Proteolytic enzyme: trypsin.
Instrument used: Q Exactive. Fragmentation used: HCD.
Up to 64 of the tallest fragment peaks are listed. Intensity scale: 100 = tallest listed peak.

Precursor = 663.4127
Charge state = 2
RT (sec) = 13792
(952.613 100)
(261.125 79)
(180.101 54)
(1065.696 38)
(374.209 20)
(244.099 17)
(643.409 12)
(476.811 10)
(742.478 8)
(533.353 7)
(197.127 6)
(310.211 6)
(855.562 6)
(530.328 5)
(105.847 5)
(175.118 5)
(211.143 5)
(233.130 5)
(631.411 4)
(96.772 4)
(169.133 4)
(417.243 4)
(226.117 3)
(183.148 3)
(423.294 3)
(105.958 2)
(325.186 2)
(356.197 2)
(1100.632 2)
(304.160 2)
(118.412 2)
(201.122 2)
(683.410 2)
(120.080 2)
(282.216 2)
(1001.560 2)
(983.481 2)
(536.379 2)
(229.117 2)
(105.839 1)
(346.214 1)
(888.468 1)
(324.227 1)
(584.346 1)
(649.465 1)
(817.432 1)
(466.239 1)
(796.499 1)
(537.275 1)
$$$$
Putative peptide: LM(+15.99)LPLVLLLER
Confidence in the match: near certain, 99%
Other possibilities: none close
Calculated mass: 1324.8152 Da; Precursor error: -3.3 ppm; Matched intensity: 75%; Residues whose order the peaks leave open: L1-M2
Annotated peaks:
- 952.613: y8
- 261.125: b2
- 1065.696: y9
- 374.209: b3
- 643.409: y5
- 476.811: y8^2
- 742.478: y6
- 533.353: y9^2
- 197.127: b2-64
- 310.211: b3-64
- 855.562: y7
- 530.328: y4
- 175.118: y1
- 211.143: internal LP
- 233.130: a2
- 631.411: precursor-64^2
- 417.243: y3
- 183.148: internal LP-28
- 423.294: internal LPLV
- 356.197: b3-18
- 304.160: y2
- 683.410: b6
- 536.379: internal PLVLL
- 346.214: a3
- 324.227: internal LPL
- 584.346: b5
- 649.465: internal PLVLLL
- 796.499: b7